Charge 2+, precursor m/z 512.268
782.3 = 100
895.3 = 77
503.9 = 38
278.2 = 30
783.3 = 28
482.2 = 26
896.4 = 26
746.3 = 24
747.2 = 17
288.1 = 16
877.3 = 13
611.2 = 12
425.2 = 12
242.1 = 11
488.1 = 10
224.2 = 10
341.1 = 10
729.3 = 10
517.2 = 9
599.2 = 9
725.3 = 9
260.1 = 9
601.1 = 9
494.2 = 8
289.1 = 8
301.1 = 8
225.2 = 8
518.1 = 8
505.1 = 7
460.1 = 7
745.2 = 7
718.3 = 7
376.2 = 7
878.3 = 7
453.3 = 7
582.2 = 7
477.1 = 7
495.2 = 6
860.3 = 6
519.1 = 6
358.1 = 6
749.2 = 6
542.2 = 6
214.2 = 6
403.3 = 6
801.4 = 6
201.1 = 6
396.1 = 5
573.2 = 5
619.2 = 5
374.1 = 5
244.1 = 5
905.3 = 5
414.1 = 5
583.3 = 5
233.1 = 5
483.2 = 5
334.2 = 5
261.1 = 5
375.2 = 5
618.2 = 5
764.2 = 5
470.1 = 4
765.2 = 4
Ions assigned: 278.2 is y(2); 425.2 is y(3); 482.2 is y(4); 611.2 is y(5); 725.3 is y(6); 782.3 is y(7); 895.3 is y(8); 242.1 is b(2); 542.2 is b(5); 599.2 is b(6); 746.3 is b(7); 877.3 is b(8); 260.1 is y(2)-H2O; 764.2 is y(7)-H2O; 224.2 is b(2)-H2O; 396.1 is b(4)-NH3; 582.2 is b(6)-NH3; 729.3 is b(7)-NH3; 860.3 is b(8)-NH3; 214.2 is a(2); 483.2 is y(4) M+1; 783.3 is y(7) M+1; 896.4 is y(8) M+1
Sequences that fit:
* KLGNEGFMK | very strong
Modifications: none
Molecular formula: C45H74N12O13S
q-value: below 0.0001
Residues whose order the peaks leave open: none

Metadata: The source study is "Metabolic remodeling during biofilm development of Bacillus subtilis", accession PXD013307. Organism of origin: Bacillus subtilis subsp. subtilis NCIB 3610 = ATCC 6051 = DSM 10. Recorded for this sample: strain: NCIB 3610; material: pellicle biofilm cells; time: 28 h. The protease used was trypsin. Ions fragmented via HCD. MS2 resolution: low (0.5 m/z tolerance).